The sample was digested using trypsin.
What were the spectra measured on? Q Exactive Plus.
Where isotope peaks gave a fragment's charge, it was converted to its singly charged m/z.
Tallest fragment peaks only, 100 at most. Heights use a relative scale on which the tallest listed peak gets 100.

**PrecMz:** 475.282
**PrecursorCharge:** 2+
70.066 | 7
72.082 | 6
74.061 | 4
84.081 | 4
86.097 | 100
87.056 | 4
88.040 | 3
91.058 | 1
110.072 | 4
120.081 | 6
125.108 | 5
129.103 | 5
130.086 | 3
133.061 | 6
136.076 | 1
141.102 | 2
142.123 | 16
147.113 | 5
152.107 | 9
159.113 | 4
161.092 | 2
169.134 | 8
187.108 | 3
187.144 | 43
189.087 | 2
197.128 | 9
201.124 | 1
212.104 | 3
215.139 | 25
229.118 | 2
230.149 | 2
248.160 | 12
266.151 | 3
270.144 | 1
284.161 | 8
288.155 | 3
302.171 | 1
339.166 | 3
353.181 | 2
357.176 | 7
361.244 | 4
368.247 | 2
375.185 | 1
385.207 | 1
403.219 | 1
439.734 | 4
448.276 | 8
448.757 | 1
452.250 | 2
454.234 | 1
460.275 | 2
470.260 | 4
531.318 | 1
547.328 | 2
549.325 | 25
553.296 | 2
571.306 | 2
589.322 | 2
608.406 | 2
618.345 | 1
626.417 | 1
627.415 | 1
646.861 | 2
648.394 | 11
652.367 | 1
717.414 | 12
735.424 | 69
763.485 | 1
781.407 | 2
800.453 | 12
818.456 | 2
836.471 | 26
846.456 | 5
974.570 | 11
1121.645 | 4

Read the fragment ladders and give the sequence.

The uncharged mass of the precursor at m/z 475.282 (2+) is 948.549 Da.

Reading the y ions from the C-terminus, with water plus a proton (19.018) as the start:
y1 147.113: +128.095 = K
y2 248.160: +101.047 = T
y3 361.244: +113.084 = L/I
y4 448.276: +87.032 = S
y5 549.325: +101.049 = T
y6 648.394: +99.069 = V
y7 735.424: +87.030 = S
y8 836.471: +101.047 = T
Subtract the last y ion from the whole peptide (MH+): 113.09 = L/I

Start at 1.007 (a proton) and follow the b series from the N-terminus:
b2 215.139: +214.132 = a gap consistent with L/I + T
b3 302.171: +87.032 = S
b 589.322: +287.151 = a gap consistent with M + R
From the end of the b ladder to the whole peptide (MH+, less water): 342.22 = a gap (residues unknown)

Calculated mass 948.549 Da; matched peptide LTSVTSITK. The masses do not tell L from I, so that choice is not read from the ladders.

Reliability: 0.99
Fragment ions: Imm-V (72.082), Imm-T (74.061), Imm-K-NH3 (84.081), Imm-L/I (86.097), y1-H2O+ (129.103), y1-NH3+ (130.086), y1+ (147.113), int SV-CO (159.113), int TS-CO (161.092), int SV (187.108), a2+ (187.144), int TS (189.087), b2-H2O+ (197.128), int VT (201.124), b2+ (215.139), y2-H2O+ (230.149), y2+ (248.160), int TSV-H2O (270.144), b3-H2O+ (284.161), int TSV (288.155), b3+ (302.171), y3+ (361.244), int SVTS (375.185), int TSIT (403.219), y4+ (448.276), y5-H2O+ (531.318), y5+ (549.325), b6-H2O+ (571.306), b6+ (589.322), y6+ (648.394), y7-H2O+ (717.414), y7+ (735.424), y8-H2O+ (818.456), y8+ (836.471)